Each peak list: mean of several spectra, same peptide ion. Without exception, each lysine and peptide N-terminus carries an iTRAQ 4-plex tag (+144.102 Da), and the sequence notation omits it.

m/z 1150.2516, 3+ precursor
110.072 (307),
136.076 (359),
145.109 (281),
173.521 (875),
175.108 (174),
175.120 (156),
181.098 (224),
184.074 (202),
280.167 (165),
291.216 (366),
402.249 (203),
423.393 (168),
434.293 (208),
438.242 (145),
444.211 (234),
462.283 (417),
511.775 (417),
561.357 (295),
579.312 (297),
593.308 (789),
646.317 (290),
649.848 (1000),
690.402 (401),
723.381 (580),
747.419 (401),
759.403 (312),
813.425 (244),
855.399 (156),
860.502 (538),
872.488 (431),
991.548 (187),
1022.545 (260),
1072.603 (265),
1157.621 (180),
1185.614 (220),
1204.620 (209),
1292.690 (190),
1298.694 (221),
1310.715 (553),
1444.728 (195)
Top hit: DVDKEFYLFPTVFDENESLLLEDNIR 90%
Mods: only the fixed ones | Monoisotopic mass: 3447.7330 Da
Ion assignments: b8(2+) (649.848) | b7(2+) (593.308) | b9(2+) (723.381) | y7 (872.488) | b6(2+) (511.775) | imm Y (136.076) | y6 (759.403) | y5 (646.317) | tag ion (145.109) | y9 (1072.603) | b6 (1022.545) | b11-18(2+) (813.425) | internal NESL (444.211) | b8 (1298.694) | b7 (1185.614) | y3 (402.249) | y12 (1444.728) | a7 (1157.621) | y1 (175.120) | b5(2+) (438.242)

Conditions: organism=Plasmodium falciparum. For these spectra the fragmentation method was HCD.